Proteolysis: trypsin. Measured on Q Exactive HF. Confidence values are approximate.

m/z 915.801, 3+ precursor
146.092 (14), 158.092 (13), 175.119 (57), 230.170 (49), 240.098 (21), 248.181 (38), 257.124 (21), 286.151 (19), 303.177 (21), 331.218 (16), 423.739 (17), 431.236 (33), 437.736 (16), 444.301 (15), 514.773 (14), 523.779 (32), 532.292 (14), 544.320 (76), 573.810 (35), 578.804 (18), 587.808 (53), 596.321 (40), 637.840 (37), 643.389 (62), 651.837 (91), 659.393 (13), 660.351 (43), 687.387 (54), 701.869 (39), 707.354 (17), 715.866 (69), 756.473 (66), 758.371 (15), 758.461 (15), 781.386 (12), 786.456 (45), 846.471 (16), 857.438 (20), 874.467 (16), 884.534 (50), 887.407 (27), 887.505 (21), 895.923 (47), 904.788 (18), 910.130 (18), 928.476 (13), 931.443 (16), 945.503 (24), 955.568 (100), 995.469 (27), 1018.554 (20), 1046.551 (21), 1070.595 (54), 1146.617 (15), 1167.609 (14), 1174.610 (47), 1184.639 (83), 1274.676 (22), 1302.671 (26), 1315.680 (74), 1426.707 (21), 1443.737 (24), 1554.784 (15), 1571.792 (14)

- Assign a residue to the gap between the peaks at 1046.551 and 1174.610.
  Delta = 128.059; match: glutamine (Q) (residue mass 128.059).

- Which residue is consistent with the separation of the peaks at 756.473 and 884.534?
  It works out to 128.061, which fits glutamine (Q) (residue mass 128.059).

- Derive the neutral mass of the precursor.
  Take the m/z, subtract 1.00728, multiply what remains by 3, and you get 2744.381 Da.

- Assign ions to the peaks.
  158.092: y(1)-17
175.119: y(1)
230.170: whole tag
257.124: int(QQ)
286.151: y(2)-17
303.177: y(2)
331.218: a(1)
431.236: y(3)
437.736: b(5)(2+)
514.773: b(7)-18(2+)
523.779: b(7)(2+)
544.320: y(4)
578.804: b(8)-18(2+)
587.808: b(8)(2+)
643.389: y(5)
651.837: b(9)(2+)
707.354: b(10)-17(2+)
715.866: b(10)(2+)
756.473: y(6)
758.371: b(4)-17
781.386: b(11)(2+)
846.471: a(5)
857.438: b(5)-17
874.467: b(5)
884.534: y(7)
887.407: b(13)-17(2+)
895.923: b(13)(2+)
910.130: precursor-17(3+)
928.476: b(6)-17
931.443: b(14)(2+)
945.503: b(6)
955.568: y(8)
995.469: b(15)(2+)
1018.554: a(7)
1046.551: b(7)
1070.595: y(9)
1146.617: a(8)
1167.609: y(10)-17
1174.610: b(8)
1184.639: y(10)
1274.676: a(9)
1302.671: b(9)
1315.680: y(11)
1426.707: y(12)-17
1443.737: y(12)
1571.792: y(13)

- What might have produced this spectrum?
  {"[+229.1629]-EREMVATQQQMNDAQLVLQQR": "near certain, 98%"}